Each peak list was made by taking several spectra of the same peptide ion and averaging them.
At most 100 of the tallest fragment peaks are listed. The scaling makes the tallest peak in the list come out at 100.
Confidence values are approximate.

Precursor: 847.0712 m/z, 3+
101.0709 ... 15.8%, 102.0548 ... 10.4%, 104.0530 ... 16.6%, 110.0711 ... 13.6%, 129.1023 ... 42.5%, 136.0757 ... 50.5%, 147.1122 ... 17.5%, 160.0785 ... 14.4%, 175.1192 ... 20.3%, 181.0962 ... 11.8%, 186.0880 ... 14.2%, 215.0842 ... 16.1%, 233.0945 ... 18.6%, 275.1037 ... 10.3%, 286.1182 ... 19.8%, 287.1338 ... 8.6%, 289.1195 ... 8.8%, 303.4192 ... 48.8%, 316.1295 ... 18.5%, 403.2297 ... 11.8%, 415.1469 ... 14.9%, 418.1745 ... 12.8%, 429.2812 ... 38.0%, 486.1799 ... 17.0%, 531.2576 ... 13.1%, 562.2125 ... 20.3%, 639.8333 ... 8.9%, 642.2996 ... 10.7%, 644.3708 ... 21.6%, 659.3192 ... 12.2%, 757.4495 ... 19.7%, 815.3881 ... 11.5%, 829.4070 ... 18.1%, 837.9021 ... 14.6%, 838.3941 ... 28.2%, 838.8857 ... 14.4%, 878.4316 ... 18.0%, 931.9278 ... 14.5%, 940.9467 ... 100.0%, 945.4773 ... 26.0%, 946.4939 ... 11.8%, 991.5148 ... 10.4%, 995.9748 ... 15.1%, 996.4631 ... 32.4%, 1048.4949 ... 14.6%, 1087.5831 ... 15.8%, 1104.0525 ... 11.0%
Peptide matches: {"MTANLQPGEYDMTC[Carbamidomethyl]GLLTNPKGK": "probable"}
Molecular formula: C107H175N29O36S3; Theoretical neutral mass: 2538.1917 Da; Explained intensity: 57%; Source protein: Iron uptake system component EfeO (efeO, P0AB24); Stretches of unproven order: M1-T2, A3-N4, P7-T13, C14-L16, T18-N19, P20-G22
Assignments: 101.07 (imm. Q), 102.05 (imm. E), 104.05 (imm. M), 129.10 (y(1)-H2O), 136.08 (imm. Y), 147.11 (y(1)), 186.09 (AN internal), 215.08 (b(2)-H2O), 233.09 (b(2)), 286.12 (b(3)-H2O), 287.13 (TAN internal), 418.17 (b(4)), 429.28 (y(4)), 531.26 (b(5)), 562.21 (PGEYD internal), 644.37 (y(6)), 659.32 (b(6)), 757.45 (y(7)), 940.95 (y(17)++), 995.97 (y(18)-H2O++), 996.46 (y(18)-NH3++), 1087.58 (y(10))

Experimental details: The sample was taken from Escherichia coli. Peptides were fragmented with HCD.